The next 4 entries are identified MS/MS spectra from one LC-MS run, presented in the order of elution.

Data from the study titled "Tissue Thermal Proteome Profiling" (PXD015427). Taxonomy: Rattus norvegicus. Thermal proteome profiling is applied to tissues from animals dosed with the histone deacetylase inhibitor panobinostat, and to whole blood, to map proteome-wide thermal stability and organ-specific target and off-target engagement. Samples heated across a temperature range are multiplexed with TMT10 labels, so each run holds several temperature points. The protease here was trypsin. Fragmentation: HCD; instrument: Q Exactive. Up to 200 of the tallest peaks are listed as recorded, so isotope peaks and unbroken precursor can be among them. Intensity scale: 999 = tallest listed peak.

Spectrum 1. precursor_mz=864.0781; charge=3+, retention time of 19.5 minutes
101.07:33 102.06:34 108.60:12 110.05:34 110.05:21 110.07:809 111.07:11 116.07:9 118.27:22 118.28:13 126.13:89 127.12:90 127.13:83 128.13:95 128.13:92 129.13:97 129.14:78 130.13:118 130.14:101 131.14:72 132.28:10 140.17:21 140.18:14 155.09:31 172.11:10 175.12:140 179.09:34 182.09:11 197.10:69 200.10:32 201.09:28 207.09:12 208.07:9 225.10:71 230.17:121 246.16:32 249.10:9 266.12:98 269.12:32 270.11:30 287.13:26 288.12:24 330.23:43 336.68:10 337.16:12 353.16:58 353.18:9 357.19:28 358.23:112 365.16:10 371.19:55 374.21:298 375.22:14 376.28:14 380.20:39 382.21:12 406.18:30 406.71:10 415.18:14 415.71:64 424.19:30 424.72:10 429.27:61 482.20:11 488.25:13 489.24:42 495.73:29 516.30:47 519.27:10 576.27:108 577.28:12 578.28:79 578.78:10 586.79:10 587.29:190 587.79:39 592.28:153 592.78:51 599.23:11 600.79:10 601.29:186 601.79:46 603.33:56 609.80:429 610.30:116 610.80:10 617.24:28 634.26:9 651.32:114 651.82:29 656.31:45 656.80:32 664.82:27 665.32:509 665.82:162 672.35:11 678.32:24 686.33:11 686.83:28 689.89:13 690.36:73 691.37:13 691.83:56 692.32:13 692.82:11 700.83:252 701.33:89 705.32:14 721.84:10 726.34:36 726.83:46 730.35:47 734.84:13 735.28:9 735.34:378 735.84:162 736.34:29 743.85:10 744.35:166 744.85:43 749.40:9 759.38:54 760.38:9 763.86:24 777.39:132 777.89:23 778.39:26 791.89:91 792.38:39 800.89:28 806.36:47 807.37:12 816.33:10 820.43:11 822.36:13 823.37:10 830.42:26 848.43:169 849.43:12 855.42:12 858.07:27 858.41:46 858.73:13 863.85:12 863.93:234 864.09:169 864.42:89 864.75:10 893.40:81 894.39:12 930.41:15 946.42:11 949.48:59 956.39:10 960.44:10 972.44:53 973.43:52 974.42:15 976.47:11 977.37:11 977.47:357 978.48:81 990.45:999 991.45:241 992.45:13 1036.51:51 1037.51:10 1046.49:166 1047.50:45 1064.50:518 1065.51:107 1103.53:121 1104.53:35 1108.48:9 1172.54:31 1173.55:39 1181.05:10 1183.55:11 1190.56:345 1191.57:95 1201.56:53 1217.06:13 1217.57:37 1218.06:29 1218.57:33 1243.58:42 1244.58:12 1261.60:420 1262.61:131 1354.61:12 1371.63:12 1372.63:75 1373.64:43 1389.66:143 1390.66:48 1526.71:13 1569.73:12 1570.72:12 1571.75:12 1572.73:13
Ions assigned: y1 175.12, y2 246.16, y3 374.21, y4 489.24, y5 576.27, y6 705.32, y7 806.36, y8 893.40, y9 990.45, y9++ 495.73, y10 1103.53, y11 1190.56, y12 1261.60, y13 1389.66, y14 1526.71, y14++ 763.86, b1 358.23, b2 429.27, b3 516.30, b4 603.33, b5 690.36, b6 777.39, b7 848.43, b8 977.47, b9 1064.50, b10 1201.56, b10++ 601.29, b11++ 665.32, b12++ 700.83, b13++ 744.35, b14++ 800.89, y3-NH3 357.19, y9-H2O 972.44, y9-NH3 973.43, y12-H2O 1243.58, y13-NH3 1372.63, y13-H2O++ 686.33, y22-NH3++ 1108.48, b5-H2O 672.35, b6-H2O 759.38, b7-H2O 830.42, b8-NH3 960.44, b9-H2O 1046.49, b10-H2O 1183.55, b10-H2O++ 592.28, b11-H2O++ 656.31, b12-H2O++ 691.83, b13-H2O++ 735.34, b14-H2O++ 791.89, a1 330.23, a6 749.40, a7 820.43, a8 949.48, a9 1036.51, p-H2O+++ 858.07, p-NH3+++ 858.41, internal-QA-CO 172.11, internal-SH-CO 197.10, internal-QA 200.10, internal-AE 201.09, internal-SH-H2O 207.09, internal-SH 225.10, internal-HQ 266.12, internal-QAS-H2O 269.12, internal-SAE-H2O 270.11, internal-QAS 287.13, internal-SAE 288.12, internal-HQA 337.16, internal-SHQ 353.16, internal-PSTE 415.18, internal-SHQA 424.19, internal-ESHQ 482.20, internal-PSTESD 617.24, immonium Q 101.07, immonium E 102.06, immonium H 110.07, cleaved tag 230.17, reporter 126.13, reporter 127.12, reporter 127.13, reporter 128.13, reporter 128.13, reporter 129.13, reporter 129.14, reporter 130.13, reporter 130.14, reporter 131.14, immonium H isotope 111.07, y3 isotope 375.22, y5 isotope 577.28, b10-H2O++ isotope 592.78, b10++ isotope 601.79, b11++ isotope 665.82, b5 isotope 691.37, b12-H2O++ isotope 692.32, b12-H2O++ 2nd isotope 692.82, b12++ isotope 701.33, b13-H2O++ isotope 735.84, b13-H2O++ 2nd isotope 736.34, b13++ isotope 744.85, b6-H2O isotope 760.38, b14-H2O++ isotope 792.38, y7 isotope 807.37, b7 isotope 849.43, y8 isotope 894.39, y9-NH3 isotope 974.42, b8 isotope 978.48, y9 isotope 991.45, y9 2nd isotope 992.45, a9 isotope 1037.51, b9-H2O isotope 1047.50, b9 isotope 1065.51, y10 isotope 1104.53, y11 isotope 1191.57, y12-H2O isotope 1244.58, y12 isotope 1262.61, y13-NH3 isotope 1373.64, y13 isotope 1390.66
Proposed peptide: (+229.16)-QASSSSAESHQASLPSTESDQAR (confidence 0.99)
Modifications: a TMT 6/10/11-plex tag on the N-terminus
Calculated mass: 2589.2106 Da
Residues whose order the peaks leave open: none

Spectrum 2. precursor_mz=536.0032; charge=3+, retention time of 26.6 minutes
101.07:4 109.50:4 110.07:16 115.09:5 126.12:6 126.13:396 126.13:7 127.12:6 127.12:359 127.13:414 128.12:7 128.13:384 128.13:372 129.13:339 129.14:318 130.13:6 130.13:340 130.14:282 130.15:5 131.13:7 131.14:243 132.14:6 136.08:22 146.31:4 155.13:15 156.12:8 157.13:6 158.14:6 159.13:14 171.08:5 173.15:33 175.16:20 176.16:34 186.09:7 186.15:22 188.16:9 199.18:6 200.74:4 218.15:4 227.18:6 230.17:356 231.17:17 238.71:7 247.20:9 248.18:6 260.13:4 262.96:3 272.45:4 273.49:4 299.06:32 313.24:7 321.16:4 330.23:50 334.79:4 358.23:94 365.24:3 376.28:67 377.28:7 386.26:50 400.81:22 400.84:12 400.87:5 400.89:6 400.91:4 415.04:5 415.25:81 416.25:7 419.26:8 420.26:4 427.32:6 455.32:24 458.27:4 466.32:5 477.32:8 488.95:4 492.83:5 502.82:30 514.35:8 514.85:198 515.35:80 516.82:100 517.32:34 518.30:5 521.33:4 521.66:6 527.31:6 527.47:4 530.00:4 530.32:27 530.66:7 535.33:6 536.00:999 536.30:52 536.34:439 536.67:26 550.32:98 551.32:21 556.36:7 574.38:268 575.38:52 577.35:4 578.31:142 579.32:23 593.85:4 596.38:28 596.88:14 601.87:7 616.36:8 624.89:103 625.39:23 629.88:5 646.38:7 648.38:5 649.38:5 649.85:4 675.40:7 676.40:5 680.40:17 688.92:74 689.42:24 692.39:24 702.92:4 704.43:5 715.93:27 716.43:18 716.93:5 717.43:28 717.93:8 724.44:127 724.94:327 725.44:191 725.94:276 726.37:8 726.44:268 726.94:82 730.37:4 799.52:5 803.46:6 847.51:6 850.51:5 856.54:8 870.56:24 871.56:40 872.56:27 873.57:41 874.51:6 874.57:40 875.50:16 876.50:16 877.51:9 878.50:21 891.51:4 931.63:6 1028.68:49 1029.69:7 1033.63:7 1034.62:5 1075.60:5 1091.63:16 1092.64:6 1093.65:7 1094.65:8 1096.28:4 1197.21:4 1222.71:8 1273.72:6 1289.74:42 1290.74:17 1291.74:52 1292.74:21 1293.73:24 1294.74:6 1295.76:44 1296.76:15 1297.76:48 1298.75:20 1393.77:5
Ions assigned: y1 376.28, y2 477.32, y3 574.38, y4 931.63, y4++ 466.32, y5 1028.68, y5++ 514.85, y6++ 596.38, y7++ 624.89, b1 358.23, b2 415.25, b3 578.31, b5++ 516.82, y3-H2O 556.36, a1 330.23, a3 550.32, p-H2O+++ 530.00, p-NH3+++ 530.32, p+++ 536.00, internal-PK(+229.16)-CO 427.32, internal-PK(+229.16) 455.32, internal-GYPK(+229.16) 675.40, immonium Y 136.08, cleaved tag 230.17, reporter 126.12, reporter 126.13, reporter 126.13, reporter 127.12, reporter 127.12, reporter 127.13, reporter 128.12, reporter 128.13, reporter 128.13, reporter 129.13, reporter 129.14, reporter 130.13, reporter 130.13, reporter 130.14, reporter 130.15, reporter 131.13, reporter 131.14, reporter isotope 132.14, cleaved tag isotope 231.17, y1 isotope 377.28, b2 isotope 416.25, y5++ isotope 515.35, b5++ isotope 517.32, p-NH3+++ isotope 530.66, p+++ isotope 536.34, p+++ 2nd isotope 536.67, a3 isotope 551.32, y3 isotope 575.38, b3 isotope 579.32, y6++ isotope 596.88, y7++ isotope 625.39, internal-GYPK(+229.16) isotope 676.40, y5 isotope 1029.69
Proposed peptide: (+229.16)-QGYPK(+229.16)PTK(+229.16) (confidence 0.99)
Modifications: a TMT 6/10/11-plex tag on the N-terminus, a TMT 6/10/11-plex tag on K5 and a TMT 6/10/11-plex tag on K8
Calculated mass: 1604.9859 Da
Residues whose order the peaks leave open: none

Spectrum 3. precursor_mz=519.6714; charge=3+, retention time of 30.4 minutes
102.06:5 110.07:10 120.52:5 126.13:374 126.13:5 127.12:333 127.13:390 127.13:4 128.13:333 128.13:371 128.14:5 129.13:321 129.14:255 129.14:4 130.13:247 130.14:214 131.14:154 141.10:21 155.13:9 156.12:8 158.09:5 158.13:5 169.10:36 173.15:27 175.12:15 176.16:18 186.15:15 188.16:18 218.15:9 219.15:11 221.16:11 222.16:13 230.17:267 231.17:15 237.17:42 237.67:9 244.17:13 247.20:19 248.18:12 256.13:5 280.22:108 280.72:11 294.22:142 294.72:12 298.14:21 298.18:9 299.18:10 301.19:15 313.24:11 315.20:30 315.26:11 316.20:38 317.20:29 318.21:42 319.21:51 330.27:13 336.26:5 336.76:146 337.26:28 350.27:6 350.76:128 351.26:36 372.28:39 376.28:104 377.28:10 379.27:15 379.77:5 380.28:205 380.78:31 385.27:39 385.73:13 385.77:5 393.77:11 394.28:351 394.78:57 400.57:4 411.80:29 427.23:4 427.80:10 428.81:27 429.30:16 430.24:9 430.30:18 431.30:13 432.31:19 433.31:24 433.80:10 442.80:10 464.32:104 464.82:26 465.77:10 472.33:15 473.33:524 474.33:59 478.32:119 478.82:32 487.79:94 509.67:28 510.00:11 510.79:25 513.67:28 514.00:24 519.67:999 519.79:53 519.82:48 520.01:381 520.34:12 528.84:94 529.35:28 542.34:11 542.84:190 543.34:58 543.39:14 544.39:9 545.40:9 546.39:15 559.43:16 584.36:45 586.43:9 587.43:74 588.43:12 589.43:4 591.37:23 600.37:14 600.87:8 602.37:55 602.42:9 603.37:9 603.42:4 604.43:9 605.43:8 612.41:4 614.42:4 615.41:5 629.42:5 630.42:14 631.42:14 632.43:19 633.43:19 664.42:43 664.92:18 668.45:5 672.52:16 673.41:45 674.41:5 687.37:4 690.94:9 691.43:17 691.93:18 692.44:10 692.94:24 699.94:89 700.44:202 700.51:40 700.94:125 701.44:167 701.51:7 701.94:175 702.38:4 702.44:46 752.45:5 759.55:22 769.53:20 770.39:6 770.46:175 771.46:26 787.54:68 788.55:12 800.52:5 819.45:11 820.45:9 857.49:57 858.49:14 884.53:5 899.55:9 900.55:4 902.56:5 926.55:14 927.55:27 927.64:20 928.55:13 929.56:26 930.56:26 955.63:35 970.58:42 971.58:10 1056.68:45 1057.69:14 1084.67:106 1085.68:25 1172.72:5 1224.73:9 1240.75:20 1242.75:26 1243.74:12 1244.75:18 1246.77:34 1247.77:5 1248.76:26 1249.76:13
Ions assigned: y1 376.28, y2 473.33, y2++ 237.17, y3 602.37, y4 673.41, y5 770.46, y5++ 385.73, y6 857.49, y7 970.58, b1 587.43, b1++ 294.22, b2 700.51, b2++ 350.76, b3 787.54, b3++ 394.28, b4++ 442.80, b5 955.63, b5++ 478.32, b6 1084.67, b6++ 542.84, b7++ 591.37, y3-H2O 584.36, y5-H2O 752.45, b3-H2O 769.53, b3-H2O++ 385.27, b4-H2O++ 433.80, a1 559.43, a2 672.52, a3 759.55, a5 927.64, a6 1056.68, p-H2O+++ 513.67, p+++ 519.67, internal-PA-CO 141.10, internal-PA 169.10, internal-SPA 256.13, internal-PAE 298.14, internal-LSP 298.18, immonium E 102.06, cleaved tag 230.17, reporter 126.13, reporter 126.13, reporter 127.12, reporter 127.13, reporter 127.13, reporter 128.13, reporter 128.13, reporter 128.14, reporter 129.13, reporter 129.14, reporter 129.14, reporter 130.13, reporter 130.14, reporter 131.14, cleaved tag isotope 231.17, y2++ isotope 237.67, b1++ isotope 294.72, b2++ isotope 351.26, y1 isotope 377.28, b3-H2O++ isotope 385.77, b3++ isotope 394.78, y2 isotope 474.33, b5++ isotope 478.82, p-H2O+++ isotope 514.00, p+++ isotope 520.01, p+++ 2nd isotope 520.34, b6++ isotope 543.34, b1 isotope 588.43, b1 2nd isotope 589.43, y3 isotope 603.37, y4 isotope 674.41, y5 isotope 771.46, b3 isotope 788.55, y6 isotope 858.49, y7 isotope 971.58, a6 isotope 1057.69, b6 isotope 1085.68
Proposed peptide: (+229.16)-K(+229.16)LSPAEPK(+229.16) (confidence 0.99)
Modifications: a TMT 6/10/11-plex tag on the N-terminus, a TMT 6/10/11-plex tag on K1 and a TMT 6/10/11-plex tag on K8
Calculated mass: 1555.9906 Da
From protein: Secretory carrier-associated membrane protein (Scamp3, E9PTW1)
Residues whose order the peaks leave open: none

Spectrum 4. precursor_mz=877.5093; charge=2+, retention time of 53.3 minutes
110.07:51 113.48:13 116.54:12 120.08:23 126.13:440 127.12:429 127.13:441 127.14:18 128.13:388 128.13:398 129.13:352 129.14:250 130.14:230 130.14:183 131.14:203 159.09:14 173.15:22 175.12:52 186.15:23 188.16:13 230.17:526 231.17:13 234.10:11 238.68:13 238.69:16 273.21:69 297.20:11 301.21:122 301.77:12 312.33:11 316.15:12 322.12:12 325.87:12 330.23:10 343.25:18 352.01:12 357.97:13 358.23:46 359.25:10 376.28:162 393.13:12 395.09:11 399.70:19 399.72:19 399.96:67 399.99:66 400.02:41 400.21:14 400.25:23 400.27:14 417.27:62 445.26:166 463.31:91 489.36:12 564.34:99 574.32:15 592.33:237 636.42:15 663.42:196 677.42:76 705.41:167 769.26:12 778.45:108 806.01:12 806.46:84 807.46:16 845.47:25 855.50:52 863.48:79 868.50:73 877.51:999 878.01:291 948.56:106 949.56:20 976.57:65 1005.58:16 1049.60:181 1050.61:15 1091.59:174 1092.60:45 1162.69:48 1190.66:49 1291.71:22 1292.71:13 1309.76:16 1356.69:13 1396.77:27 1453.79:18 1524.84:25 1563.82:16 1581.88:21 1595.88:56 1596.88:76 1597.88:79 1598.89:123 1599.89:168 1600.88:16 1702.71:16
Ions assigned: y1 376.28, y2 463.31, y4 663.42, y5 778.45, y7 948.56, y8 1049.60, y9 1162.69, y10 1309.76, b1 301.21, b2 358.23, b3 445.26, b4 592.33, b5 705.41, b6 806.46, b7 863.48, b8 976.57, b9 1091.59, b10 1190.66, b11 1291.71, y1-NH3 359.25, b4-H2O 574.32, b7-H2O 845.47, a1 273.21, a2 330.23, a3 417.27, a4 564.34, a5 677.42, p-H2O++ 868.50, p++ 877.51, internal-DVT 316.15, immonium F 120.08, cleaved tag 230.17, reporter 126.13, reporter 127.12, reporter 127.13, reporter 127.14, reporter 128.13, reporter 128.13, reporter 129.13, reporter 129.14, reporter 130.14, reporter 130.14, reporter 131.14, cleaved tag isotope 231.17, b6 isotope 807.46, p++ isotope 878.01, y7 isotope 949.56, y8 isotope 1050.61, b9 isotope 1092.60, b11 isotope 1292.71
Proposed peptide: (+229.16)-AGSFITGIDVTSK(+229.16) (confidence 0.99)
Modifications: a TMT 6/10/11-plex tag on the N-terminus and a TMT 6/10/11-plex tag on K13
Calculated mass: 1753.0027 Da
From protein: Nuclear cap-binding protein subunit 3 (Ncbp3, D3ZXL5)
Residues whose order the peaks leave open: none